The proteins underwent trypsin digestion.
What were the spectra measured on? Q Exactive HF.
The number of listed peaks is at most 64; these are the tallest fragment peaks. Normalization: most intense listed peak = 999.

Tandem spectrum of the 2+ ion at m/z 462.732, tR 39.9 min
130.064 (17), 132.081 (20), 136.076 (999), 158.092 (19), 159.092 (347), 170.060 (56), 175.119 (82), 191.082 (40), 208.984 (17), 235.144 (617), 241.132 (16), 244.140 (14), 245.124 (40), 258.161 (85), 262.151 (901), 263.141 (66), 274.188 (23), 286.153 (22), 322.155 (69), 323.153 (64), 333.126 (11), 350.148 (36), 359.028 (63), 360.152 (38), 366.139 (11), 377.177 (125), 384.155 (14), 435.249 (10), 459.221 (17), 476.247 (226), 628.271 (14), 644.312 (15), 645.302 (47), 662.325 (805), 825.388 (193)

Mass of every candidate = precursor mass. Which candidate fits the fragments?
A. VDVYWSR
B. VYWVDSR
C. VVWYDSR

Option B: VYWVDSR.

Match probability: 99%
Matched peaks:
* 136.076 = imm. Y
* 158.092 = y1-NH3
* 159.092 = imm. W
* 175.119 = y1
* 235.144 = a2
* 244.140 = y2-H2O
* 258.161 = internal WV-CO
* 262.151 = y2
* 263.141 = b2
* 286.153 = internal WV
* 322.155 = internal YW-CO
* 323.153 = y5-NH3++
* 350.148 = internal YW
* 360.152 = y3-NH3
* 377.177 = y3
* 459.221 = y4-NH3
* 476.247 = y4
* 644.312 = y5-H2O
* 645.302 = b5-H2O
* 662.325 = y5
* 825.388 = y6